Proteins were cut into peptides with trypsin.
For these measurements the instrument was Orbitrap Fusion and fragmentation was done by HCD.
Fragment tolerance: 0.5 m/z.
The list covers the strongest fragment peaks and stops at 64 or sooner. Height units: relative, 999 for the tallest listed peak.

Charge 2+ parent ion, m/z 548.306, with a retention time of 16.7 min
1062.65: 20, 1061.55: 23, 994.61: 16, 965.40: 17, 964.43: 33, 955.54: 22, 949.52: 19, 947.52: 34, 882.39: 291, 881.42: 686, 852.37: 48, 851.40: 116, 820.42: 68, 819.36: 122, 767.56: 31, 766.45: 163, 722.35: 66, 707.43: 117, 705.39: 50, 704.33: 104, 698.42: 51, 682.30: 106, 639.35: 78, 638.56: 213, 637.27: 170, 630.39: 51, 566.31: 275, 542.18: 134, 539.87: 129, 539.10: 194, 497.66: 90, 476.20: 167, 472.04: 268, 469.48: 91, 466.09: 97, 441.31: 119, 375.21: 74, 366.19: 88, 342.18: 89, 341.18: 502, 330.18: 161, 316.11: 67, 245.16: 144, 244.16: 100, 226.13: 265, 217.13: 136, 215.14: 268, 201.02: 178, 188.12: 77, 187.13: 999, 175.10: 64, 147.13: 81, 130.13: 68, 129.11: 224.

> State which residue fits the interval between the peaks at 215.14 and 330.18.
The two peaks differ by 115.04; this matches aspartate (D), residue mass 115.03.

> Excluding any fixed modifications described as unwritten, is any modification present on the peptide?
Modifications to report: none.

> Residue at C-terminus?
Residue: lysine (K).

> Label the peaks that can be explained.
y1 = 147.13, y2 = 244.16, y3 = 341.18, y5 = 566.31, y6 = 637.27, y7 = 766.45, y8 = 881.42, y9 = 994.61, y9++ = 497.66, b2 = 215.14, b3 = 330.18, b9 = 949.52, y1-H2O = 129.11, y2-H2O = 226.13, a2 = 187.13, y8++ or b4-H2O = 441.31, parent-H2O++ = 539.10, y7 iso1 = 767.56, y8 iso1 = 882.39

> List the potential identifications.
TLDEAPKPPK [0.99]

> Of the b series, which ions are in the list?
b2, b3 and b9.

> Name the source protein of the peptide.
Misshapen-like kinase 1 (Mink1, Q9JM52), residues 785 to 794.

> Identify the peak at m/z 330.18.
m/z 330.18 corresponds to b3, i.e. the first 3 residues (TLD), charge 1+.